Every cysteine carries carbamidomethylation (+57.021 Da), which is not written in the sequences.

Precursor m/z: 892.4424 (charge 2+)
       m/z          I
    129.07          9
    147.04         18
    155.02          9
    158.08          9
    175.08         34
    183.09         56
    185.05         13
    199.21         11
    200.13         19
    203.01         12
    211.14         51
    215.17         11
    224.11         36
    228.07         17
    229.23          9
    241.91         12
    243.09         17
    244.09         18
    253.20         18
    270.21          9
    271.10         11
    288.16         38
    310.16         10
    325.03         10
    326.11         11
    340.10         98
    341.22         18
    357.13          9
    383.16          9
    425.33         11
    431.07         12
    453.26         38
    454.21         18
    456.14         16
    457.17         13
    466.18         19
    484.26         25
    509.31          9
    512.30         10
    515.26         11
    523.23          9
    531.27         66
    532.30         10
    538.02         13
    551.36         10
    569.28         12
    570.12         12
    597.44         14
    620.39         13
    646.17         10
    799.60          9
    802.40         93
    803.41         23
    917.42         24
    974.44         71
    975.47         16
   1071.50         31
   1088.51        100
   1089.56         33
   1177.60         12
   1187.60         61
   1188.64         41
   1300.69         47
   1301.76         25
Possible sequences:
  GSPLELVNGDGVDNEIR (prob. 0.99)
Molecular formula: C74H122N22O29; Theoretical neutral mass: 1782.8748 Da; Precursor mass error: -2.6 ppm; Backbone bonds with an ion: 10 of 16; Protein: Phosphatidylinositol 4-kinase beta (Pi4kb, O08561); Species: Rattus norvegicus; Measured neutral mass: 1782.870 Da; Stretches of unproven order: G1-E5, G11-V12, N14-E15
Fragment annotation:
* 158.08 = y1-NH3
* 175.08 = y1
* 224.11 = b3-H2O
* 270.21 = y2-H2O
* 288.16 = y2
* 466.18 = b5-H2O
* 484.26 = b5
* 531.27 = y4
* 532.30 = y4 13C
* 569.28 = a6
* 597.44 = b6
* 646.17 = y5
* 802.40 = y7
* 803.41 = y7 13C
* 917.42 = y8
* 974.44 = y9
* 975.47 = y9 13C
* 1071.50 = y10-NH3
* 1088.51 = y10
* 1089.56 = y10 13C
* 1187.60 = y11
* 1188.64 = y11 13C
* 1300.69 = y12
* 1301.76 = y12 13C

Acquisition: Sample: Rattus norvegicus. The sample: material: cortical neuron lysate; time: 7 days in vitro; extract: GST-14-3-3 epsilon pull-down. Cleaved with trypsin. Analysis was carried out on Orbitrap Fusion. Low-resolution MS/MS; allow 0.5 m/z on fragment masses.